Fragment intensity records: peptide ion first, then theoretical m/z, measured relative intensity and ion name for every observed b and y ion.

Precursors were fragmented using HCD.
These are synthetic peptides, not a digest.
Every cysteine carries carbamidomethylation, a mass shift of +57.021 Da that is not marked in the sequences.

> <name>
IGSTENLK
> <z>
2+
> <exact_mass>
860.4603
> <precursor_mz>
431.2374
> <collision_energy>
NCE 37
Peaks
748.384 = 100 y7; 715.362 = 1 b7; 691.362 = 27 y6; 604.330 = 20 y5; 602.278 = 15 b6; 503.282 = 22 y4; 488.235 = 1 b5; 374.240 = 52 y3
302.669 = 1 y5 2+; 260.197 = 33 y2; 258.145 = 3 b3; 171.113 = 39 b2; 147.113 = 27 y1

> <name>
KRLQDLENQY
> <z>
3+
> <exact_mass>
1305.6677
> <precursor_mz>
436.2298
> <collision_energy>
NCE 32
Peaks
997.543 = 14 b8; 883.500 = 42 b7; 754.457 = 25 b6; 641.373 = 70 b5; 563.304 = 5 b9 2+; 526.346 = 28 b4; 499.275 = 43 b8 2+; 442.253 = 35 b7 2+
398.287 = 5 b3; 377.732 = 33 b6 2+; 321.190 = 46 b5 2+; 285.203 = 15 b2; 182.081 = 100 y1

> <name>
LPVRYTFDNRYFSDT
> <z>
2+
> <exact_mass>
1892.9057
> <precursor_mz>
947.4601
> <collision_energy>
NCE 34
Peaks
1428.607 = 13 y11; 1265.543 = 9 y10; 1164.496 = 9 y9; 1106.563 = 6 b9; 1017.427 = 4 y8; 992.520 = 97 b8; 902.400 = 71 y7; 890.918 = 3 y14 2+
887.931 = 100 b14 2+; 877.493 = 7 b7; 830.418 = 7 b13 2+; 792.857 = 3 y12 2+; 788.357 = 3 y6; 786.902 = 3 b12 2+; 730.425 = 5 b6; 713.367 = 4 b11 2+
631.836 = 20 b10 2+; 629.377 = 3 b5; 553.785 = 1 b9 2+; 469.193 = 2 y4; 466.314 = 18 b4; 322.124 = 2 y3; 310.213 = 4 b3; 235.092 = 4 y2
211.144 = 17 b2; 120.066 = 2 y1

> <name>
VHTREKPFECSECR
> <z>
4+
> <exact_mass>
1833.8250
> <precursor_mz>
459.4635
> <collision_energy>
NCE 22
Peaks
840.297 = 2 y6; 750.849 = 2 b12 2+; 711.255 = 19 y5; 686.327 = 5 b11 2+; 642.811 = 9 b10 2+; 579.259 = 100 y13 3+; 562.796 = 15 b9 2+; 551.224 = 58 y4
533.573 = 45 y12 3+; 500.902 = 10 b12 3+; 498.275 = 5 b8 2+; 464.192 = 31 y3; 457.887 = 14 b11 3+; 428.877 = 35 b10 3+; 420.652 = 2 y6 2+; 375.533 = 9 b9 3+
356.131 = 12 y5 2+; 335.150 = 29 y2; 332.519 = 1 b8 3+; 276.116 = 5 y4 2+; 237.135 = 13 b2; 232.600 = 1 y3 2+; 175.119 = 3 y1

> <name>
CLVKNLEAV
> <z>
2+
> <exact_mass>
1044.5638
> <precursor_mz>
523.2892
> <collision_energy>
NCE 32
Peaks
928.492 = 21 b8; 857.455 = 53 b7; 772.456 = 29 y7; 728.412 = 45 b6; 673.388 = 20 y6; 615.328 = 27 b5; 501.285 = 10 b4; 464.750 = 13 b8 2+
429.231 = 27 b7 2+; 373.190 = 49 b3; 274.122 = 90 b2; 189.123 = 100 y2; 118.086 = 98 y1

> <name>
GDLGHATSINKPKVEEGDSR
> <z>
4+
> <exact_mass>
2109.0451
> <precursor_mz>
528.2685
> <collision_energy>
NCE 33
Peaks
1016.501 = 21 y9; 966.464 = 6 b10; 815.923 = 24 y15 2+; 791.353 = 20 y7; 780.405 = 14 y14 2+; 739.337 = 24 b8; 729.881 = 16 y13 2+; 692.285 = 23 y6
686.365 = 14 y12 2+; 660.357 = 5 b13 2+; 652.305 = 6 b7; 646.673 = 28 y18 3+; 629.823 = 36 y11 2+; 616.974 = 7 b18 3+; 608.978 = 37 y17 3+; 596.309 = 5 b12 2+
589.971 = 18 y16 3+; 572.801 = 17 y10 2+; 563.242 = 32 y5; 551.257 = 11 b6; 544.285 = 11 y15 3+; 516.611 = 9 b15 3+; 508.754 = 64 y9 2+; 480.220 = 7 b5
473.597 = 3 b14 3+; 460.228 = 7 y8 2+; 457.912 = 4 y12 3+; 434.199 = 24 y4; 420.218 = 4 y11 3+; 377.178 = 4 y3; 286.140 = 5 b3; 262.151 = 100 y2
175.119 = 10 y1; 173.056 = 13 b2

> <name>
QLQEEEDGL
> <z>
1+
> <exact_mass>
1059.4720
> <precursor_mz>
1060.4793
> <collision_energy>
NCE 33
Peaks
499.251 = 22 b4; 370.208 = 89 b3; 304.150 = 20 y3; 242.150 = 100 b2

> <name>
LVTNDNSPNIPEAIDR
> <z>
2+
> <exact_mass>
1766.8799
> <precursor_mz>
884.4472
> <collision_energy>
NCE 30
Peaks
1555.735 = 4 y14; 1454.687 = 4 y13; 1340.644 = 6 y12; 1225.617 = 8 y11; 1111.574 = 15 y10; 1068.532 = 4 b10; 1024.542 = 53 y9; 927.489 = 5 y8
813.446 = 6 y7; 778.371 = 2 y14 2+; 744.352 = 4 b7; 700.362 = 100 y6; 603.310 = 2 y5; 543.277 = 5 b5; 474.267 = 9 y4; 403.230 = 5 y3
314.207 = 2 b3; 290.146 = 8 y2; 213.160 = 13 b2; 175.119 = 14 y1